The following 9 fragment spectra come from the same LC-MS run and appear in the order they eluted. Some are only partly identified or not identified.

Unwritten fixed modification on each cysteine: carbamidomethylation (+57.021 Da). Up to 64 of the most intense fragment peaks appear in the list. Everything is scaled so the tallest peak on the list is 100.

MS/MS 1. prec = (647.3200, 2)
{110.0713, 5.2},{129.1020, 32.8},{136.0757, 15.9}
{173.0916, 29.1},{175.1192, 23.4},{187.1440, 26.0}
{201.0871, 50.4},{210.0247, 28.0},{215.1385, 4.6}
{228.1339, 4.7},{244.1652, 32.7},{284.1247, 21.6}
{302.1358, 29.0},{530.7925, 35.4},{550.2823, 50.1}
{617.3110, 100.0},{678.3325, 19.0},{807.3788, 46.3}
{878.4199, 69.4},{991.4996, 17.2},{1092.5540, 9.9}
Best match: AETLAEQPMFR with an M+1 precursor
Confidence in the match: 99%
Modified residues: none
Formula: C56H89N15O18S
Organism: Pseudomonas putida
Residues the ladder does not order: A1-E2, P8-F10
Peak assignments: 175.1192 y1, 550.2823 y4, 678.3325 y5, 807.3788 y6, 878.4199 y7, 991.4996 y8, 1092.5540 y9, 201.0871 b2, 302.1358 b3, 284.1247 b3-H2O, 173.0916 a2, 187.1440 int. TL-CO, 215.1385 int. TL

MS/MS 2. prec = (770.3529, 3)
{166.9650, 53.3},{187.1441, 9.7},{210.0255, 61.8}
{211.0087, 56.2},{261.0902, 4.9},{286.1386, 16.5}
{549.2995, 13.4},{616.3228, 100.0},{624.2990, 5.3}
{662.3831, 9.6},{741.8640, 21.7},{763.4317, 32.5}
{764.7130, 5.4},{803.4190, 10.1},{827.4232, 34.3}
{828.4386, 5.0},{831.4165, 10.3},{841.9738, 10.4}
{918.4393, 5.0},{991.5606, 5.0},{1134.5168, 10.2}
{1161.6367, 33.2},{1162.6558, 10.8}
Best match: MEPMTNPSATLDTSSQPACLR with an M+2 precursor
Confidence in the match: 90%
Modified residues: only the fixed ones
Formula: C93H155N27O35S3
Organism: Pseudomonas putida
Residues the ladder does not order: M1-E2, P3-T10, D12-T13, S15-Q16, P17-R21
Peak assignments: 616.3228 y5, 831.4165 y7, 918.4393 y8, 1134.5168 y10, 624.2990 y11 2+, 261.0902 b2

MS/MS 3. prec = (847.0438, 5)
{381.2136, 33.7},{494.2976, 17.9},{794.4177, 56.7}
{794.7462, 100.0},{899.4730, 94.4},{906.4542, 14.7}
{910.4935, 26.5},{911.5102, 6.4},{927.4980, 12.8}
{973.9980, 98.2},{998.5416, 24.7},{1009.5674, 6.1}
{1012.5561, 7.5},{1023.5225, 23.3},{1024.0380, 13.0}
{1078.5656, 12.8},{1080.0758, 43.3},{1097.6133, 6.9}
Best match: ATGIKPVQDVFDSNETLEGKLLAGNTGYDVVVPSNHFLGK with an M+1 precursor
Confidence in the match: 55%
Close rivals: something else (confidence 45%)
Peak assignments: 899.4730 y8, 998.5416 y9, 1097.6133 y10, 910.4935 b9, 1009.5674 b10

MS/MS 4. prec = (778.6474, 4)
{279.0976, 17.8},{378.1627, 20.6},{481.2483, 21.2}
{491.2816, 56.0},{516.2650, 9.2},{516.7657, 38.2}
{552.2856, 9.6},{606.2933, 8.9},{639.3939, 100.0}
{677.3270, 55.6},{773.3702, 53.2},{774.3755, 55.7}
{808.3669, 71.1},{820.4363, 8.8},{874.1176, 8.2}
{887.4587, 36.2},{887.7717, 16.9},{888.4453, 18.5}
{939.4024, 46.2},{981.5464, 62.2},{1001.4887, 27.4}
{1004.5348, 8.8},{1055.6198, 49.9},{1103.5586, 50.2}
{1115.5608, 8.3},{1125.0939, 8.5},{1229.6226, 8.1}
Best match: IRQAGIPLTVCIDKVAASGGYMMACIGEK with an M+2 precursor
Confidence in the match: 60%
Close rivals: something else (confidence 40%)
Peak assignments: 606.2933 y5, 677.3270 y6, 808.3669 y7, 939.4024 y8, 639.3939 b6, 1004.5348 b20 2+

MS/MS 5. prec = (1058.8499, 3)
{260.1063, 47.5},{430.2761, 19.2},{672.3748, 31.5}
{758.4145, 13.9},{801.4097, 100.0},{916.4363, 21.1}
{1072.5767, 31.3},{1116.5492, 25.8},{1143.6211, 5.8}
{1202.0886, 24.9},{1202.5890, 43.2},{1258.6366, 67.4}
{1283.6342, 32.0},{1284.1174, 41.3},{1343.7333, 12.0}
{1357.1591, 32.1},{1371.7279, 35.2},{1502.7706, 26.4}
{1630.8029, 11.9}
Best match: SLMQFYGNALLEYNNQGITVDPAKADDGK with an M+2 precursor
Confidence in the match: 55%
Close rivals: something else (confidence 45%)
Peak assignments: 801.4097 y8, 916.4363 y9, 1116.5492 y11, 1202.0886 y23 2+, 1283.6342 y24 2+, 1357.1591 y25 2+, 1202.5890 y23 2+ 13C

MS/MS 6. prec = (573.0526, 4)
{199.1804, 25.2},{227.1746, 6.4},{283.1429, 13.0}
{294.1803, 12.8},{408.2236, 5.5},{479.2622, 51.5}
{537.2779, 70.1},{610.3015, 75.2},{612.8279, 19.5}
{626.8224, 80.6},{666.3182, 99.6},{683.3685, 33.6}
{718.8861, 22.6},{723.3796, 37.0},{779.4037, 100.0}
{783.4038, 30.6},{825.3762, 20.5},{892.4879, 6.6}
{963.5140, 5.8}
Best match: LLFDLHGRN[Deamidated]GGAIAELMANFK with an M+1 precursor
Confidence in the match: 90%
Modified residues: deamidation on N9
Formula: C103H162N28O29S
Organism: Pseudomonas putida
Residues the ladder does not order: F3-A12, F20-K21
Peak assignments: 294.1803 y2, 408.2236 y3, 479.2622 y4, 610.3015 y5, 723.3796 y6, 227.1746 b2, 626.8224 b12 2+, 683.3685 b13 2+, 718.8861 b14 2+, 783.4038 b15 2+, 199.1804 a2

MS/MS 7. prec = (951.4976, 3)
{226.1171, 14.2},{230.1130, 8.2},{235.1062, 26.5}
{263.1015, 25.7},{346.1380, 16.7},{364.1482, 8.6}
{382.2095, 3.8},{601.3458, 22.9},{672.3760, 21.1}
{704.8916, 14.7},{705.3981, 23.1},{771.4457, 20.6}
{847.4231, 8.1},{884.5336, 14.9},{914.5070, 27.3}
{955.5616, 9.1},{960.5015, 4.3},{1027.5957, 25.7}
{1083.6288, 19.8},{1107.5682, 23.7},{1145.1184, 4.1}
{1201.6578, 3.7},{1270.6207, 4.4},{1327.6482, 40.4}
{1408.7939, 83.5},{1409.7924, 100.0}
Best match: IAYSAN[Deamidated]FGYVQVDPQIQALVAQAVQR with an M+2 precursor
Confidence in the match: 35%
Close rivals: IAYSANFGYVQ[Deamidated]VDPQIQALVAQAVQR with an M+2 precursor (confidence 10%); IAYSANFGYVQVDPQ[Deamidated]IQALVAQAVQR with an M+2 precursor (confidence 10%); something else (confidence 45%)
Peak assignments under the best match: 601.3458 y5, 672.3760 y6, 771.4457 y7, 884.5336 y8, 955.5616 y9, 1083.6288 y10

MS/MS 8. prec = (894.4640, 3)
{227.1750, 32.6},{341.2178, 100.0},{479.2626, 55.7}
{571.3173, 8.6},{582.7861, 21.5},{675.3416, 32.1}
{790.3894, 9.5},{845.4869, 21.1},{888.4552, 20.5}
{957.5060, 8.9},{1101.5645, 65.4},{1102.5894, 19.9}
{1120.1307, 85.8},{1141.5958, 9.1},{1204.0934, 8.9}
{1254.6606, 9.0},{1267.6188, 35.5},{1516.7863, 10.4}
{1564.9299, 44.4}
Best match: TLTDREQLIALFDLWDRDFGQK with an M+1 precursor
Confidence in the match: 60%
Close rivals: something else (confidence 40%)
Peak assignments: 479.2626 y4, 582.7861 y9 2+, 957.5060 b8, 571.3173 b10 2+, 1516.7863 b13, 1101.5645 b18 2+, 1267.6188 b21 2+, 888.4552 p-NH3 3+

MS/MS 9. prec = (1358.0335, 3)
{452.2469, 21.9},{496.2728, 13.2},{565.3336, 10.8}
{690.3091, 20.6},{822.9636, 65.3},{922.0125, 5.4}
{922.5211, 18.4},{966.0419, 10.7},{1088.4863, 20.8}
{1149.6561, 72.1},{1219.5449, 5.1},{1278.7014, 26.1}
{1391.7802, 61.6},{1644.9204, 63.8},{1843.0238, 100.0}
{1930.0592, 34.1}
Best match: ADIFENPMGLM[Oxidation]GFEFIELASPTPGVLEPVFQILGFTK with an M+1 precursor
Confidence in the match: 75%
Close rivals: ADIFENPM[Oxidation]GLMGFEFIELASPTPGVLEPVFQILGFTK with an M+1 precursor (confidence 10%)
The site of the modification is ambiguous.
Organism: Pseudomonas putida
Peak assignments under the best match: 452.2469 y4, 565.3336 y5, 1149.6561 y10, 1278.7014 y11, 1391.7802 y12, 1644.9204 y15, 822.9636 y15 2+, 1843.0238 y17, 922.0125 y17 2+, 1930.0592 y18, 690.3091 b6, 496.2728 int. PGVLE, 922.5211 y17 2+ 13C

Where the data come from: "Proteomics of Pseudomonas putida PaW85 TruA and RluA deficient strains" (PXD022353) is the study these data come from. The biological material was derived from Pseudomonas putida KT2440. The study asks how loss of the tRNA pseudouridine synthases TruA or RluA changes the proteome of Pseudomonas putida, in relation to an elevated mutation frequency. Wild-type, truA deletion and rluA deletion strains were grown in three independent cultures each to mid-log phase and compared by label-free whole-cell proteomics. enzyme=trypsin. The spectra were recorded on LTQ Orbitrap XL.